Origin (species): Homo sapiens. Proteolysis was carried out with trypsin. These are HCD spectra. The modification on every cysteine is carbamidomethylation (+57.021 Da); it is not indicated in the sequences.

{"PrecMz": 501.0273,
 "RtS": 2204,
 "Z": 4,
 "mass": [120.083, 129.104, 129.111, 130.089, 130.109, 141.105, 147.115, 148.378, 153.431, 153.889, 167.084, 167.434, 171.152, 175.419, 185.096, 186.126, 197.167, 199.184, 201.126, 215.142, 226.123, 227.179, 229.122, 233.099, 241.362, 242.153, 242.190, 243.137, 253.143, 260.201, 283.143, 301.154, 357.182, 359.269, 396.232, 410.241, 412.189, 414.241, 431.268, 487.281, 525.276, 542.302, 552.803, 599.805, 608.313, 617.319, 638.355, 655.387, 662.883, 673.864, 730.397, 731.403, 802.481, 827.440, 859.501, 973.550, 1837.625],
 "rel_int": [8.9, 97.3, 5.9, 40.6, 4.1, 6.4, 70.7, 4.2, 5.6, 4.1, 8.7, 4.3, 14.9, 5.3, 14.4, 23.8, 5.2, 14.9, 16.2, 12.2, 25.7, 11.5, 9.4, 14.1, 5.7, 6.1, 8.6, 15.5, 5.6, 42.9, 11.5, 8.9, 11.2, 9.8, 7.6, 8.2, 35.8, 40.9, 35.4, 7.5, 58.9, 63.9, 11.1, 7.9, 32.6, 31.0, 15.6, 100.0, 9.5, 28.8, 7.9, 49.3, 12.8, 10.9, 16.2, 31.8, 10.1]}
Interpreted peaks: 129.10 y(1)-H2O; 130.09 y(1)-NH3; 130.11 y(1)-H2O+i; 147.12 y(1); 186.13 b(2); 199.18 internal LL-CO; 201.13 internal DL-CO; 215.14 internal LE-CO; 227.18 internal LL; 229.12 internal DL; 242.15 internal LQ; 242.19 y(2)-H2O; 243.14 internal LE; 260.20 y(2); 283.14 b(3)-H2O; 301.15 b(3); 357.18 internal DLQ; 359.27 y(3); 396.23 b(4)-H2O; 414.24 b(4); 487.28 y(8)^2; 525.28 b(5)-NH3; 542.30 b(5); 552.80 y(9)^2; 608.31 y(10)-H2O^2; 617.32 y(10)^2; 638.36 b(6)-NH3; 655.39 b(6); 673.86 y(11)^2; 731.40 y(6); 859.50 y(7); 973.55 y(8)
Call: GKDLQLLEMNKENEVLK - very strong, 99%
Calculated mass: 2000.0612 Da | Precursor error: +9.4 ppm | Backbone bonds with an ion: 13 of 16 | Protein match: Coiled-coil domain-containing protein 68 (CCDC68, Q9H2F9) | Location: 97-113 | Precursor neutral mass: 2000.080 Da | Order not fixed by the main ion series: G1-K2, E12-E14